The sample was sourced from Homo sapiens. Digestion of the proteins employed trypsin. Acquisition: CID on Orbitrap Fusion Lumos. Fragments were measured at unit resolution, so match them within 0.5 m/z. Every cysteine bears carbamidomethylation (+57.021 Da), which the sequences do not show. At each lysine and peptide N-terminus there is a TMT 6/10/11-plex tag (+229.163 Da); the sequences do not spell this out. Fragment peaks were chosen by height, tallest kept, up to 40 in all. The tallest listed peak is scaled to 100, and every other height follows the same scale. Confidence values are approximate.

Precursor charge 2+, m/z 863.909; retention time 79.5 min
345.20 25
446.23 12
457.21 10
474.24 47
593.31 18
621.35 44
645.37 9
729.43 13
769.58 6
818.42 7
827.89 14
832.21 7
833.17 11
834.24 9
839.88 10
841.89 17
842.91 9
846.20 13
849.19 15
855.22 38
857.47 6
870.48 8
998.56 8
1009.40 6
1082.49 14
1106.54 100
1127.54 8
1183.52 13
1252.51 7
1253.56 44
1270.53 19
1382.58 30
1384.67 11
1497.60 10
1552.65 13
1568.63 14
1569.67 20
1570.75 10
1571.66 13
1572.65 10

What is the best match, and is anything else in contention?
DEFPCGFTSPANR, 99%

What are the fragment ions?
457.21 [y4]; 645.37 [y6]; 1009.40 [y9]; 1106.54 [y10]; 1253.56 [y11]; 1382.58 [y12]; 345.20 [b1]; 474.24 [b2]; 621.35 [b3]; 1082.49 [b7]; 1183.52 [b8]; 1270.53 [b9]; 1552.65 [b12]; 1252.51 [b9-18]; 446.23 [a2]; 593.31 [a3]; 855.22 [precursor-18^2+]